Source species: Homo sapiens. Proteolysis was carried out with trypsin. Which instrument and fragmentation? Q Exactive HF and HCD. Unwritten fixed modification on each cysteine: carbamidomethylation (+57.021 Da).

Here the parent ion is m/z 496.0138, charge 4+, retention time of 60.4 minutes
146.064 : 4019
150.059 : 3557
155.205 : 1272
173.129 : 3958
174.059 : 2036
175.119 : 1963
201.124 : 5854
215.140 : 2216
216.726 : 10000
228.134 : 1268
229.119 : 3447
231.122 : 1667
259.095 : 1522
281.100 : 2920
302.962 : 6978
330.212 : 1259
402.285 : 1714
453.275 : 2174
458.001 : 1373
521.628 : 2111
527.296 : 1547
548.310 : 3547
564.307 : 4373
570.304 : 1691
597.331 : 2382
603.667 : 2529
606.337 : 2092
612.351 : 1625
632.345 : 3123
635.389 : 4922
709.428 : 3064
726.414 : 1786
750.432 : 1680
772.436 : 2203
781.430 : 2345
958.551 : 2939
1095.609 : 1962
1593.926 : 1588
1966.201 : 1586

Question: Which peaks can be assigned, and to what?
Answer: 175.119: y1, 635.389: y5, 772.436: y6, 958.551: y8, 1095.609: y9, 548.310: y9++, 612.351: y10++, 527.296: y13+++, 570.304: y14+++, 174.059: b1, 781.430: y13-H2O++, 146.064: a1

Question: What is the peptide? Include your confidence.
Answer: [+42.0106]-MVEEVQKHSVHTLVFR
Probability: 85%
Next best: MVEEVQK[+42.0106]HSVHTLVFR, 10%

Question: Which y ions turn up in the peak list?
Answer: y1, y5, y6, y8, y9, y10, y13 and y14.

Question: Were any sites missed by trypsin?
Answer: 1, namely after K7.

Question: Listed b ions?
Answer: b1.